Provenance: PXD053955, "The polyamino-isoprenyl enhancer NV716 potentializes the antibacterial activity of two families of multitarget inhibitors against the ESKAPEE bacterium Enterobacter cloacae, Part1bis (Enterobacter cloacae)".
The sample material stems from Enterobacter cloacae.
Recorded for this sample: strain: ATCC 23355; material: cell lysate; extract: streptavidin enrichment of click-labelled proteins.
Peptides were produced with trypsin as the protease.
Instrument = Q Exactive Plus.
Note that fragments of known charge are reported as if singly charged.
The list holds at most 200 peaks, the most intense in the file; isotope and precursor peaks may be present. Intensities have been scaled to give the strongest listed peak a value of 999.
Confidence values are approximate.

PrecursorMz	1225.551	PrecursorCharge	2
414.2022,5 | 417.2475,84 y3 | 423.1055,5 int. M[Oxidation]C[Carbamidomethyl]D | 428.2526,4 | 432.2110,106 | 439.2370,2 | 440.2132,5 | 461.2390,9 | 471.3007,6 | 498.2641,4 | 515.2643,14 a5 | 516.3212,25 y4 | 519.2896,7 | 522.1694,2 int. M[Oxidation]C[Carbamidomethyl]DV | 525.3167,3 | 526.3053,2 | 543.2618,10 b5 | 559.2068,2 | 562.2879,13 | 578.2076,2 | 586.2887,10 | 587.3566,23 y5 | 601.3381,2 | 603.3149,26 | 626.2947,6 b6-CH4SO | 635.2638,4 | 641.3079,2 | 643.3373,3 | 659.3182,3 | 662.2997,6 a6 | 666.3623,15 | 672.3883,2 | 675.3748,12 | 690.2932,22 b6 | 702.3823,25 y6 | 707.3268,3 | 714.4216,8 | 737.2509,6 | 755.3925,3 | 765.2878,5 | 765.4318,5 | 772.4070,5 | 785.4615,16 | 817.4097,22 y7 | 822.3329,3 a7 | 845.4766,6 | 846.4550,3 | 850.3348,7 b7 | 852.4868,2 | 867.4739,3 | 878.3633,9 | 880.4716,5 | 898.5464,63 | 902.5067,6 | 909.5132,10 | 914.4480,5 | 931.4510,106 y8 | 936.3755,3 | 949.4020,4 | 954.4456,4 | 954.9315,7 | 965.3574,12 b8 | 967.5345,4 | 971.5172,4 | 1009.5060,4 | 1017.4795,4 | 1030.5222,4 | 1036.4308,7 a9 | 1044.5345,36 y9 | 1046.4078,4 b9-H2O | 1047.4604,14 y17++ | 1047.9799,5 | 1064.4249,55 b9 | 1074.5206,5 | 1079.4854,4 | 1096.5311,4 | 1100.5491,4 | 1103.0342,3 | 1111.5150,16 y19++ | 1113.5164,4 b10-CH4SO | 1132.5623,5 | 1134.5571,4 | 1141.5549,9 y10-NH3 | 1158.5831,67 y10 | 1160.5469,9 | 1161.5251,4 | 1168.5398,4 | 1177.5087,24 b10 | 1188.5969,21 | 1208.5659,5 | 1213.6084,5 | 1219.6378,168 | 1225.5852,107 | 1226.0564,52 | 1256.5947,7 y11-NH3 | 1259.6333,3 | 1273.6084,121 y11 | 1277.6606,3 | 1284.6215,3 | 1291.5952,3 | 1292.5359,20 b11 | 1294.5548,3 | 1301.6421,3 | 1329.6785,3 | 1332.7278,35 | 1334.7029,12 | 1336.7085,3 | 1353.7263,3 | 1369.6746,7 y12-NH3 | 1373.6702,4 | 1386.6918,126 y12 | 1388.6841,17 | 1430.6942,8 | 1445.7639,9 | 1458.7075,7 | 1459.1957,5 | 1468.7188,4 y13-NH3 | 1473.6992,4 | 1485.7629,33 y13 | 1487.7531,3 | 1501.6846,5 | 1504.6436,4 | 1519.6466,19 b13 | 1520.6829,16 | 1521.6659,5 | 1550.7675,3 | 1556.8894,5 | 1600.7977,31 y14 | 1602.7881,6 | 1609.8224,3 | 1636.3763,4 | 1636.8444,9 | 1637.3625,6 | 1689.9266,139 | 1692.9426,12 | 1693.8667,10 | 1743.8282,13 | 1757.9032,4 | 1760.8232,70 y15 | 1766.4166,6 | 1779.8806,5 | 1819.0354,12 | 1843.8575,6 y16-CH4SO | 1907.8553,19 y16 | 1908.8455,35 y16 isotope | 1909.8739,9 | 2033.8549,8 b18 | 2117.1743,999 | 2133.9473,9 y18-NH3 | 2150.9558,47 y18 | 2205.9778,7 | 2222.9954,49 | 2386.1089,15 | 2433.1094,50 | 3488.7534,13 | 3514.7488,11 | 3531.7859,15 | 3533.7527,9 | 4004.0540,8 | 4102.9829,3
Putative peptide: DLAGWM[Oxidation]C[Carbamidomethyl]DVLDNINDDAVIER
Confidence: 0.99
PTMs: oxidation on M6 and carbamidomethylation on C7 | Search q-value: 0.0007 | Protein match: Serine hydroxymethyltransferase (glyA, A0A7H8UE41) | Position in protein: 381-401 | Residues whose order the peaks leave open: D1-L2, I19-R21